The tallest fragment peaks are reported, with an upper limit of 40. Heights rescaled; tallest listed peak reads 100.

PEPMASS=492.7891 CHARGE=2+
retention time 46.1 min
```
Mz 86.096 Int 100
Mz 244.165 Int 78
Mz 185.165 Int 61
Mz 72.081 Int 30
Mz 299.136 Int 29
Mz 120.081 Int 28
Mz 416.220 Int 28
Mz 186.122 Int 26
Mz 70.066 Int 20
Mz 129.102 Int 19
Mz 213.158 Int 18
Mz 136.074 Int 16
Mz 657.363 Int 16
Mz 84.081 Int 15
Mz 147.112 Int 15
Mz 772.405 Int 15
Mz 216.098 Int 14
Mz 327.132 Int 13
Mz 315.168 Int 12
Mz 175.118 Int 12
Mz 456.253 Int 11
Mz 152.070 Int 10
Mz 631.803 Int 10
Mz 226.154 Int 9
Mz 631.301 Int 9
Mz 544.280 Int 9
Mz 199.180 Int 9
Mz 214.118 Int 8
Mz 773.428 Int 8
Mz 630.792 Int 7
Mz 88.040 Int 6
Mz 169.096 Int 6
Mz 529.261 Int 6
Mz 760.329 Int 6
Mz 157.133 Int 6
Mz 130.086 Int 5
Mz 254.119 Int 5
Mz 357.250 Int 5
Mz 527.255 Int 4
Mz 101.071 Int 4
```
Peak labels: Imm-P = 70.066 | Imm-V = 72.081 | Imm-K-NH3 = 84.081 | Imm-L/I = 86.096 | Imm-D = 88.040 | y(1)-H2O = 129.102 | y(1)-NH3 = 130.086 | y(1) = 147.112 | a(2) = 185.165 | int NV-CO = 186.122 | b(2) = 213.158 | int NV = 214.118 | int TN = 216.098 | y(2)-H2O = 226.154 | y(2) = 244.165 | int VTN = 315.168 | y(7) = 772.405
Best hit: LVTNVVDPK
Confidence: probable, 90%
Formula: C44H77N11O14 | Theoretical neutral mass: 983.5651 Da | Explained intensity: 64% | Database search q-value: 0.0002 | From protein: Nucleoporin NUP188 (NUP188, P52593) | Residues: 597-605 | Observed mass: 983.564 Da | Residues the ladder does not order: L1-V2, T3-D7

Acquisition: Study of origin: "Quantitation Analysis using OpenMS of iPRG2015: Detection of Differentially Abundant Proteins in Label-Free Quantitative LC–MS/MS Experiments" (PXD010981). Sample origin: Saccharomyces cerevisiae. Recorded for this sample: strain: S288c (ATCC 204508); material: tryptic digest of whole cells with spiked-in protein digests; spike-in mixture: sample 1. The proteins were cleaved with trypsin. Instrument: Q Exactive, HCD.